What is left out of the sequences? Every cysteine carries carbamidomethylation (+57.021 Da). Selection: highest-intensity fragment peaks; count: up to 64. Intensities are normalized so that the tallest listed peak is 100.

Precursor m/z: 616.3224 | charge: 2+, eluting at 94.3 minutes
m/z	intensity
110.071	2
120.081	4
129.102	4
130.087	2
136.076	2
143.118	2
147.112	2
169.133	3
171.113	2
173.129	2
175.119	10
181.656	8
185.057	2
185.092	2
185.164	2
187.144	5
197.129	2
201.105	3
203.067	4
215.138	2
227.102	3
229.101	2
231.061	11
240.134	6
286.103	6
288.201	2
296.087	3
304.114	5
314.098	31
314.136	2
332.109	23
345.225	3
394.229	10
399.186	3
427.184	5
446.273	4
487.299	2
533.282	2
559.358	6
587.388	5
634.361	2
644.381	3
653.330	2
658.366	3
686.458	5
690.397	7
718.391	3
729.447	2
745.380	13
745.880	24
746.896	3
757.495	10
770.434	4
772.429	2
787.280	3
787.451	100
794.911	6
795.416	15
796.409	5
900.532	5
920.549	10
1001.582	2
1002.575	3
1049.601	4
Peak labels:
175.119  y1+
288.201  y2+
345.225  y3+
446.273  y4+
559.358  y5+
690.397  y6+
787.451  y7+
394.229  y7++
900.532  y8+
1001.582  y9+
231.061  b2+
332.109  b3+
314.098  b3-H2O+
427.184  b4-H2O+
203.067  a2+
304.114  a3+
143.118  GI-CO internal
171.113  GI internal
187.144  TL-CO internal
197.129  TL-H2O internal
201.105  PM-CO internal
215.138  TL internal
229.101  PM internal
Top hit: DDTLPMLTGIR
Probability: 99%
Formula: C52H90N14O18S | Monoisotopic mass: 1230.6278 Da | Error: +2.0 ppm | Bond coverage: 9 of 10 | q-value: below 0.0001 | Protein: Beta sliding clamp (dnaN, P9WNU1) | Location: 158-168 | Stretches of unproven order: none

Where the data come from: The material is from Mycobacterium tuberculosis H37Rv. Protein digestion was performed with trypsin. The data come from Orbitrap Eclipse.